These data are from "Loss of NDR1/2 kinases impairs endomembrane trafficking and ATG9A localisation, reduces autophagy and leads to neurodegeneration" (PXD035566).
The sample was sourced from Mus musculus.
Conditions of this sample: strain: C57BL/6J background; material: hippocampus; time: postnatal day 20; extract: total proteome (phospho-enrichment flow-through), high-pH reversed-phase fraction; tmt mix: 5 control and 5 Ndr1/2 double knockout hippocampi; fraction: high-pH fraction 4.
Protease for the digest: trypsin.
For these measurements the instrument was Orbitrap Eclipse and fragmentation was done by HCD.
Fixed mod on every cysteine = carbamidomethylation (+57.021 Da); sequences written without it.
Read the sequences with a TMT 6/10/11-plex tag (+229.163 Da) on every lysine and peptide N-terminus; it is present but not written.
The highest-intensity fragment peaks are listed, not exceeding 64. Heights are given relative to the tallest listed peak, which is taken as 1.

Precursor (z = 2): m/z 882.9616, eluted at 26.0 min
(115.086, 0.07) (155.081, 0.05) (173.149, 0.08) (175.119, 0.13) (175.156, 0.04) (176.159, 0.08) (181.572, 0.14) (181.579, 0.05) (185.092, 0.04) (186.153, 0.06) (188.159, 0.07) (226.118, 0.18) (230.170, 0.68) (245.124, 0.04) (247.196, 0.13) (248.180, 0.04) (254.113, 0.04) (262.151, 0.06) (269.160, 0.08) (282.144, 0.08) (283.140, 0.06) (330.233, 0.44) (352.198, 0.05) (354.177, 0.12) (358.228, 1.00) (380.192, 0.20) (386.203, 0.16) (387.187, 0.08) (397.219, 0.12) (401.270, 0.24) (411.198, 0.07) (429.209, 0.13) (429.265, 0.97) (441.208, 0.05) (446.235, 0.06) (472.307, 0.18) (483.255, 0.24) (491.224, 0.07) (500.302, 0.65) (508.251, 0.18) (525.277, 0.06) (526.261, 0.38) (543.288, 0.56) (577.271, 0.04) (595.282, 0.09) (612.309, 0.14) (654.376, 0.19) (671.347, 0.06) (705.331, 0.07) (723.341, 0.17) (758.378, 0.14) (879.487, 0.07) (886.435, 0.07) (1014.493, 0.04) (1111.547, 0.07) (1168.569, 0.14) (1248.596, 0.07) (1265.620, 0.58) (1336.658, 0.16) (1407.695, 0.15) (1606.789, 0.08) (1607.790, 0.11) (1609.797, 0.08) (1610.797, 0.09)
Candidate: QAAPGPQQSQPPSSR (0.99)
Modified residues: only the fixed ones; Calculated mass: 1763.9117 Da; Mass error: -1.8 ppm; Intensity explained: 78%; Bonds covered: 13 of 14; Protein: Protein bassoon (Bsn, O88737); Position in protein: 3760-3774; Species: Mus musculus; Observed mass: 1763.909 Da; Residues whose order the peaks leave open: P12-S13
Marked peaks: 175.119 y1+, 262.151 y2+, 446.235 y4+, 543.288 y5+, 671.347 y6+, 758.378 y7+, 886.435 y8+, 1014.493 y9+, 1111.547 y10+, 1168.569 y11+, 1265.620 y12+, 1336.658 y13+, 1407.695 y14+, 358.228 b1+, 429.265 b2+, 500.302 b3+, 654.376 b5+, 879.487 b7+, 245.124 y2-NH3+, 429.209 y4-NH3+, 525.277 y5-H2O+, 526.261 y5-NH3+, 1248.596 y12-NH3+, 330.233 a1+, 401.270 a2+, 472.307 a3+, 155.081 PG internal, 185.092 PS internal, 226.118 PQ internal, 282.144 PPS internal, 283.140 GPQ internal, 354.177 PQQ internal, 380.192 PGPQ internal, 411.198 GPQQ internal, 441.208 PQQS internal, 508.251 PGPQQ internal, 595.282 PGPQQS internal, 230.170 tag ion